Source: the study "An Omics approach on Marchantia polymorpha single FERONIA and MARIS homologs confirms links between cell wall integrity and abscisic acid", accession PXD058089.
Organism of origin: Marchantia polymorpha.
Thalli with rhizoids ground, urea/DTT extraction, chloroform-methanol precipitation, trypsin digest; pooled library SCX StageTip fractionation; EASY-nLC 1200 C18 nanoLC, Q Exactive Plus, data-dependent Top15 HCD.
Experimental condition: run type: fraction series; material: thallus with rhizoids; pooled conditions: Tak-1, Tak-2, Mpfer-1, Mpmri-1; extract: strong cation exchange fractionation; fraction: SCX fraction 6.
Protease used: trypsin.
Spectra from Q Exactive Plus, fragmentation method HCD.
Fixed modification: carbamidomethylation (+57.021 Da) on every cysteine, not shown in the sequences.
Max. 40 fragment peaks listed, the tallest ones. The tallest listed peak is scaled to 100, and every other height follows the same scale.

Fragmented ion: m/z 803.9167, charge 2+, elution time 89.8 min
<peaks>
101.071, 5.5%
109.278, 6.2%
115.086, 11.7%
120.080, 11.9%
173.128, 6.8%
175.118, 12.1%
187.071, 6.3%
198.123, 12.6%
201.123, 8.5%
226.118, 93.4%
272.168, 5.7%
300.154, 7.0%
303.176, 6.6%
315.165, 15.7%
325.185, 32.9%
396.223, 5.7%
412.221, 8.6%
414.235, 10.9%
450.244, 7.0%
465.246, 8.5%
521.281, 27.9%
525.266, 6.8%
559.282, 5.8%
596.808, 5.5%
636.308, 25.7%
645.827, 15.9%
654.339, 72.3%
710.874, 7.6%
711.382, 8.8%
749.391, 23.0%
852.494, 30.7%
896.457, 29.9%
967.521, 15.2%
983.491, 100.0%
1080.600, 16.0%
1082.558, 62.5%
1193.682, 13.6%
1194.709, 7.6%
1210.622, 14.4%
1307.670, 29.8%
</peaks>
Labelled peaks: 175.118 [y1 +R]; 303.176 [y2 +Q]; 450.244 [y3 +F]; 521.281 [y4 +A]; 636.308 [y5 +D]; 749.391 [y6 +I]; 896.457 [y7 +F]; 983.491 [y8 +S]; 1082.558 [y9 +V]; 1210.622 [y10 +Q]; 1307.670 [y11 +P]; 654.339 [y11^2]; 710.874 [y12^2 +L]; 187.071 [b2 +AD]; 300.154 [b3 +L]; 525.266 [b5 +PQ]; 596.808 [y10-18^2]; 645.827 [y11-17^2]; 198.123 [internal PQ-28]; 226.118 [internal PQ]; 325.185 [internal PQV]; 412.221 [internal PQVS]; 559.282 [internal PQVSF]; 101.071 [Q immonium]; 120.080 [F immonium]; 711.382 [y12^2+i]
Possible identities: {"ADLPQVSFIDAFQR": 0.99}
Chemical formula: C73H111N19O22
Theoretical neutral mass: 1605.8151 Da
Backbone bonds with an ion: 12 of 13
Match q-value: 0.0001
Precursor neutral mass: 1605.819 Da
Stretches of unproven order: A1-D2
Another precursor seems to contribute: SLNVLLDPALEAVPR, 2+, precursor 803.96. Ions: 201.123 [b2]; 315.165 [b3]; 414.235 [b4]; 852.494 [y8]; 967.521 [y9]; 1080.600 [y10]; 1193.682 [y11]